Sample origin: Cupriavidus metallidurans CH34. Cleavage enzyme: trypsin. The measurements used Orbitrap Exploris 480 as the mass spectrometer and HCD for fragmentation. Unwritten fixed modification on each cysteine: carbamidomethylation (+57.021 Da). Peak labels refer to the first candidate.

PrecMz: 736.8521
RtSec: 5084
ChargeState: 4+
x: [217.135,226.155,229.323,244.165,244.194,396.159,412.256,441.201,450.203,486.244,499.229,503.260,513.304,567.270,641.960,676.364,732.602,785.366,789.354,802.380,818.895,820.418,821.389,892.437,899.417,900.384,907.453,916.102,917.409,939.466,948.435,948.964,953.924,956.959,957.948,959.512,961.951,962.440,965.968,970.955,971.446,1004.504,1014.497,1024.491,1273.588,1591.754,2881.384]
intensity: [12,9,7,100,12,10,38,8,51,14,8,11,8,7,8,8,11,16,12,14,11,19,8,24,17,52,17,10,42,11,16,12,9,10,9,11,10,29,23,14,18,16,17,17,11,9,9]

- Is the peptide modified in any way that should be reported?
  No, nothing to report.

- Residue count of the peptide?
  The peptide is 26 residues long.

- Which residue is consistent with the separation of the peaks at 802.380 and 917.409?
  The gap amounts to 115.029; the matching residue is aspartate (D) at residue mass 115.027.

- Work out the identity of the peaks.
  226.155	y2-H2O
244.165	y2
412.256	y4
450.203	b8-H2O++
486.244	b4-NH3
499.229	b9-NH3++
513.304	y5
567.270	y11++
676.364	y6
732.602	parent-NH3++++
785.366	b7-NH3
802.380	b7
818.895	y15++
820.418	y8
892.437	y16++
900.384	b8-NH3
907.453	y9
917.409	b8
956.959	y17-H2O++
961.951	b16-H2O++
962.440	b16-NH3++
965.968	y17++
970.955	b16++
1004.504	y10
1014.497	y18++

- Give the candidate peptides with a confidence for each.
    QAFRPSDDPFFSRPYEPSGSYTPAPK, 99%

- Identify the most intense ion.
  mz=244.165; ion=y2; description=the last 2 residues (PK), charge 1+